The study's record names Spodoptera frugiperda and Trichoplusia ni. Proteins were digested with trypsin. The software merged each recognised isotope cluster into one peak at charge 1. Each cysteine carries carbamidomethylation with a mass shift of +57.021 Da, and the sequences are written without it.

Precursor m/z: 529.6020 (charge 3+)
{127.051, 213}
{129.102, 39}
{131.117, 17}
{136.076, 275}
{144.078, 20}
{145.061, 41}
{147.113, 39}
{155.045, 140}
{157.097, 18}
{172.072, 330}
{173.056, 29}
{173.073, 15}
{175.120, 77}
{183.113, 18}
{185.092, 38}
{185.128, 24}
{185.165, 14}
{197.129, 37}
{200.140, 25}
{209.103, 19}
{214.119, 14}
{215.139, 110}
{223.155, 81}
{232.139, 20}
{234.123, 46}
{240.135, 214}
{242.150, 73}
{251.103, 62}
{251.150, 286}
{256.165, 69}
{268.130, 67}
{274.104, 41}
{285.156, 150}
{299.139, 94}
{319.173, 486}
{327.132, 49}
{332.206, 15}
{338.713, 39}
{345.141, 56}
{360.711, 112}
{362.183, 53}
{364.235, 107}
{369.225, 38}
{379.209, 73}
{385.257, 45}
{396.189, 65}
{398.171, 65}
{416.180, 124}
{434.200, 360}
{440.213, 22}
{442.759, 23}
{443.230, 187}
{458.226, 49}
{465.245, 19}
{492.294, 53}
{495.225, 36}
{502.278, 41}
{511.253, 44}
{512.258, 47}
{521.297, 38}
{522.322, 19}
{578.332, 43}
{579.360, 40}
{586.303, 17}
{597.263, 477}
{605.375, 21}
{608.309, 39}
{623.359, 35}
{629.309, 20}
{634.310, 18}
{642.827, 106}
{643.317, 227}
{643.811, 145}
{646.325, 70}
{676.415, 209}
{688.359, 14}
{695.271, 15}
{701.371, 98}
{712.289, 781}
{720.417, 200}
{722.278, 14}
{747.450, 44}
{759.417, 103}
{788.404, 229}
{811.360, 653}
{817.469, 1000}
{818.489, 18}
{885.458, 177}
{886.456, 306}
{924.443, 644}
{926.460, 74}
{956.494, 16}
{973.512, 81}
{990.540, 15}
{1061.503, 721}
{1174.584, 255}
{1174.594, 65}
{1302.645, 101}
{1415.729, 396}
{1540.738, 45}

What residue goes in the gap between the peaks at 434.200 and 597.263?
The interval measures 163.063 and matches tyrosine (Y), residue mass 163.063.

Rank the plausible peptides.
GNLQLHLVDYDSGR (0.99)

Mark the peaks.
127.051 internal SG-H2O | 136.076 Imm-Y | 144.078 a2 | 145.061 internal SG | 155.045 b2-NH3 | 172.072 b2 | 173.073 b2 M+1 | 175.120 y1 | 223.155 internal LH-CO | 232.139 y2 | 242.150 internal LQ | 251.150 internal LH | 268.130 b3-NH3 | 285.156 b3 | 319.173 y3 | 364.235 internal LHL | 379.209 internal QLH | 396.189 b4-NH3 | 434.200 y4 | 465.245 internal HLVD | 492.294 internal LQLH | 597.263 y5 | 642.827 y11-H2O 2+ | 643.317 y11-NH3 2+ | 646.325 b6-NH3 | 712.289 y6 | 759.417 b7-NH3 | 811.360 y7 | 924.443 y8 | 973.512 b9-NH3 | 990.540 b9 | 1061.503 y9 | 1174.584 y10 | 1302.645 y11 | 1415.729 y12

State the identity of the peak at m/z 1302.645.
m/z 1302.645 is due to y11, that is, the last 11 residues (QLHLVDYDSGR), charge 1+.

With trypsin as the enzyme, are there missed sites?
Missed cleavages: none.

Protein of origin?
Protein lava lamp-like (LOC118263635, A0A9R0CWJ0, Spodoptera frugiperda), residues 619 to 632 (other genes whose proteins hold it: 2).

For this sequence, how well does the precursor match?
Computed m/z 529.6022, giving -0.4 ppm error.